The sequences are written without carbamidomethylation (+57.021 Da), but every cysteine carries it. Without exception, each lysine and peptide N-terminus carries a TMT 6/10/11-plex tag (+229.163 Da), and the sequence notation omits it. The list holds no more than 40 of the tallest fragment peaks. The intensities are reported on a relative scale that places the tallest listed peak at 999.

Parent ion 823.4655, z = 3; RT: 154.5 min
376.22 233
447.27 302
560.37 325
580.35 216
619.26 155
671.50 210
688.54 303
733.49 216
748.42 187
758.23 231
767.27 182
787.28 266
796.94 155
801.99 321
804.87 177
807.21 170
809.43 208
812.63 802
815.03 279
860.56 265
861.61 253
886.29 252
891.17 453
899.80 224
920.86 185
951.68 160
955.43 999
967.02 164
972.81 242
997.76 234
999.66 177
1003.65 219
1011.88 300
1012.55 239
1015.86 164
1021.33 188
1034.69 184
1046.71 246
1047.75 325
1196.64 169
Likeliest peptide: FEELLANLLNEQHQIAK
Match probability: 99%
Alternatives: n/a
Monoisotopic mass: 2467.3841 Da
Error: -3.8 ppm
Observed mass: 2467.375 Da
Residues the ladder does not order: F1-L4, A6-L8, N10-H13
Assignments: y1 = 376.22 | y2 = 447.27 | y3 = 560.37 | b8++ = 580.35 | y4-NH3 = 671.50 | y4 = 688.54 | b4 = 748.42 | y12++ = 804.87 | b13++ = 891.17 | b14++ = 955.43 | b15++ = 1011.88 | y16++ or b7 = 1046.71 | y8 = 1196.64

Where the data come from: The origin of the sample is Homo sapiens. Protease for the digest: trypsin. The peptide ions were fragmented by CID; the mass spectrometer was Orbitrap Fusion Lumos. Fragment tolerance: 0.5 m/z.